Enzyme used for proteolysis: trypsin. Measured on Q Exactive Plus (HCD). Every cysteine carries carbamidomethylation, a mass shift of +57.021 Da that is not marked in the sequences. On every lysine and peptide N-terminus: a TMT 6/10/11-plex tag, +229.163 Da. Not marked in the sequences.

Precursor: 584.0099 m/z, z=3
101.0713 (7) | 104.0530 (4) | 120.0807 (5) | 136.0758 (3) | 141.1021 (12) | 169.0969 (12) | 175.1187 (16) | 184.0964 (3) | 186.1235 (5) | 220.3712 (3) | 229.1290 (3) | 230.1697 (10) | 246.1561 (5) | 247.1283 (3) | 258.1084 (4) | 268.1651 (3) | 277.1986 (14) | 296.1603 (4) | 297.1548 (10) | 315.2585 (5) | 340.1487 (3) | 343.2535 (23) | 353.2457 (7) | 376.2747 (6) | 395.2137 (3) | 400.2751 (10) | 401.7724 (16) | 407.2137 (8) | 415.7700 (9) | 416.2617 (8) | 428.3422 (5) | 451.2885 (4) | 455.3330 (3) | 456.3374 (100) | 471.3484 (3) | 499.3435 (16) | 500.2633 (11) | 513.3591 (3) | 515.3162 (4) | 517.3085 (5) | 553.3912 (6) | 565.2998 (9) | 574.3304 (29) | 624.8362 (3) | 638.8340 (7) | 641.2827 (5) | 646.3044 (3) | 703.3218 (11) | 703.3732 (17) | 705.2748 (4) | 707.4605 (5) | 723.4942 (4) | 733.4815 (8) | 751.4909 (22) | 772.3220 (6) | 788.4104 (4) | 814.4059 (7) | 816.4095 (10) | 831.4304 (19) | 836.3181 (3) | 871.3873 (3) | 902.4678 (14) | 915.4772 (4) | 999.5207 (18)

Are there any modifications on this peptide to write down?
No modification to report.

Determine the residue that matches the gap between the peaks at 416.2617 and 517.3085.
The distance between the peaks is 101.0468, which fits the residue mass of threonine (T), 101.0477.

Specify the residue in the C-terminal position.
Arginine, written R.

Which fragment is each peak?
175.1187 y1 +R
246.1561 y2 +A
416.2617 y4 +GL
517.3085 y5 +T
574.3304 y6 +G
703.3732 y7 +E
831.4304 y8 +Q
902.4678 y9 +A
999.5207 y10 +P
500.2633 y10 2+
343.2535 b1 +L
456.3374 b2 +L
553.3912 b3 +P
751.4909 b5 +PT
229.1290 y2-NH3
814.4059 y8-NH3
407.2137 y8-H2O 2+
638.8340 y13-H2O 2+
733.4815 b5-H2O
315.2585 a1
428.3422 a2
723.4942 a5
141.1021 internal-PA-CO
169.0969 internal-PA
258.1084 internal-QE
296.1603 internal-PPT
297.1548 internal-PAQ
101.0713 imm Q
230.1697 whole tag

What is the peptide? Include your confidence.
LLPPTPAQEGTGLAR
How sure: 99%
Other candidates: none in contention
Likely co-fragmented peptide: DWDGIVM(ox)MDMHR (3+), giving b3 646.3044, b4 703.3218, b5 816.4095, y6 836.3181, b6 915.4772